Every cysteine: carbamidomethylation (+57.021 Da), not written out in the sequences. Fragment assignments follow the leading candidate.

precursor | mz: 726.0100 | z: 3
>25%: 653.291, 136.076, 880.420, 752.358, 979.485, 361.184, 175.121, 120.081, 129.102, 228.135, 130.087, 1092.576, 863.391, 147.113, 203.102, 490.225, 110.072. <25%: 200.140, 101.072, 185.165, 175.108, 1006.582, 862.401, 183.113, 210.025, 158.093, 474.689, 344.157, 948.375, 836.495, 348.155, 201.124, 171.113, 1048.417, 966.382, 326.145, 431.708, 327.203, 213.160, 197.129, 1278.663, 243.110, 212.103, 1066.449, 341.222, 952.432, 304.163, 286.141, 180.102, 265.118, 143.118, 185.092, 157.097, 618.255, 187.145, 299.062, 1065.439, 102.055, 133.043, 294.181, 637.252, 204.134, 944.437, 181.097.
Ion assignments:
175.121	y1
304.163	y2
361.184	y3
181.097	y3^2
490.225	y4
653.291	y5
752.358	y6
880.420	y7
979.485	y8
1092.576	y9
1278.663	y11
203.102	b2
158.093	y1-NH3
344.157	y3-NH3
862.401	y7-H2O
863.391	y7-NH3
431.708	y7-H2O^2
185.092	b2-H2O
348.155	b3-H2O
966.382	b9-H2O
1065.439	b10-H2O
1066.449	b10-NH3
175.108	a2
185.165	VL-CO internal
200.140	VQ-CO internal
213.160	VL internal
228.135	VQ internal
243.110	NQ internal
265.118	TY internal
327.203	VQV internal
341.222	LVQ internal
101.072	Q immonium
102.055	E immonium
136.076	Y immonium
Sequences that fit:
* TTYSDNQSSVLVQVYEGER isolated at M+1	high
Modified residues: none; Formula: C92H143N25O36; Backbone bonds with an ion: 11 of 18; Protein match: Heat shock-related 70 kDa protein 2 (HSPA2, P54652); Residues: 432-450; Protein's organism: Homo sapiens; Order not fixed by the main ion series: Y3-S8, S9-V10

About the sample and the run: The sample analysed here came from Homo sapiens. Sample details: material: ejaculated spermatozoa. Precursors were fragmented using HCD.